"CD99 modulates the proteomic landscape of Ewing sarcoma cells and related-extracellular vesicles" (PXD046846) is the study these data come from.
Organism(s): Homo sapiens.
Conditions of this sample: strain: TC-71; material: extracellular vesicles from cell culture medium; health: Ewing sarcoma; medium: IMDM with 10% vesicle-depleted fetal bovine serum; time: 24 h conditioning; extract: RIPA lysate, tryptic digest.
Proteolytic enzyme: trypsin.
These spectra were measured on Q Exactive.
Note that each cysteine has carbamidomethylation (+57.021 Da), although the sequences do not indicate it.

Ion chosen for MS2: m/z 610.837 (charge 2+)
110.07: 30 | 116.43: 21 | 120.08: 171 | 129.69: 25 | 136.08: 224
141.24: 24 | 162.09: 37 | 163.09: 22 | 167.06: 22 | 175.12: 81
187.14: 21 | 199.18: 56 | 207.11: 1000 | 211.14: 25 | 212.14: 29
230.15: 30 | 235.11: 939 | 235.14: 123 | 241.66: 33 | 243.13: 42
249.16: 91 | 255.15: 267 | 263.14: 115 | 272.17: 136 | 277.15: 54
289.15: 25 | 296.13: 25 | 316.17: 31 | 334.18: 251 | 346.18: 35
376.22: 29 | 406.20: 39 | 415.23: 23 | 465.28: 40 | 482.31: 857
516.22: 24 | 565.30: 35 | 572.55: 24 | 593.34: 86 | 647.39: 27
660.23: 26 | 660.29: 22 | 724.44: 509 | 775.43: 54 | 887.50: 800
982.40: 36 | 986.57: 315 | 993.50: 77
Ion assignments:
m/z 175.12: y1
m/z 272.17: y2
m/z 482.31: y4
m/z 724.44: y6
m/z 887.50: y7
m/z 986.57: y8
m/z 235.11: b2
m/z 334.18: b3
m/z 255.15: y2-NH3
m/z 465.28: y4-NH3
m/z 593.34: y5-H2O
m/z 316.17: b3-H2O
m/z 207.11: a2
m/z 211.14: PL internal
m/z 235.14: VY-CO internal
m/z 243.13: LE internal
m/z 249.16: YL-CO internal
m/z 263.14: VY internal
m/z 277.15: YL internal
m/z 376.22: VYL internal
m/z 406.20: YLE internal
m/z 120.08: imm F
m/z 136.08: imm Y
Leading candidate: SFVYLEPLPR
Conf.: 0.99
Next best: none in contention
PTMs: none
Theoretical neutral mass: 1219.6601 Da
Bonds covered: 6 of 9
Species: Bos taurus
Observed mass: 1219.659 Da
Cleavage: one end was not made by the enzyme
Order taken from the database: S1-F2, L5-E6, P7-L8